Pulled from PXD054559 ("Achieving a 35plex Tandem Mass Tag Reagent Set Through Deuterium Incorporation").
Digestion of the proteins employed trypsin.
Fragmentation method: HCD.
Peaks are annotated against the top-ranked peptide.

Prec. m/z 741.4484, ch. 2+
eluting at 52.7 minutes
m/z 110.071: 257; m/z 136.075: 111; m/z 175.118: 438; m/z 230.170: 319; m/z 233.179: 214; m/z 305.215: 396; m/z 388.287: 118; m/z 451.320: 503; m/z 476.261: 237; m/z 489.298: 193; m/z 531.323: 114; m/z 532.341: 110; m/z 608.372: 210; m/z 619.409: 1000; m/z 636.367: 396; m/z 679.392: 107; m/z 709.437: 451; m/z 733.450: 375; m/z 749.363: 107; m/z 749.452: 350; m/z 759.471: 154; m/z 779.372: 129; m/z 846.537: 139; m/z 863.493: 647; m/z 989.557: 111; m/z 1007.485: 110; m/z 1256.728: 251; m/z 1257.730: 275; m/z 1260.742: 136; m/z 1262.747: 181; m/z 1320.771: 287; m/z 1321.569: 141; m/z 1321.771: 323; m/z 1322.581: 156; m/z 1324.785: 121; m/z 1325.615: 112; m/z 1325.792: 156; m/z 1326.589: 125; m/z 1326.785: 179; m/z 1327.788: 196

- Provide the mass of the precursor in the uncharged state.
  First m/z − 1.00728, then × 2: 1480.882 Da.

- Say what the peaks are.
  451.320 = y(1) | 619.409 = y(3) | 733.450 = y(4) | 846.537 = y(5) | 489.298 = b(2) | 636.367 = b(3) | 749.452 = b(4) | 863.493 = b(5) | 608.372 = a(3) | 305.215 = tag ion

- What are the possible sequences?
  (+304.21)-PSFLNPAK(+304.21) 99%

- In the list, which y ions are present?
  y1, y3, y4 and y5.

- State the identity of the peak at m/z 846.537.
  The m/z 846.537 peak is y(5), meaning the last 5 residues (LNPAK), charge 1+.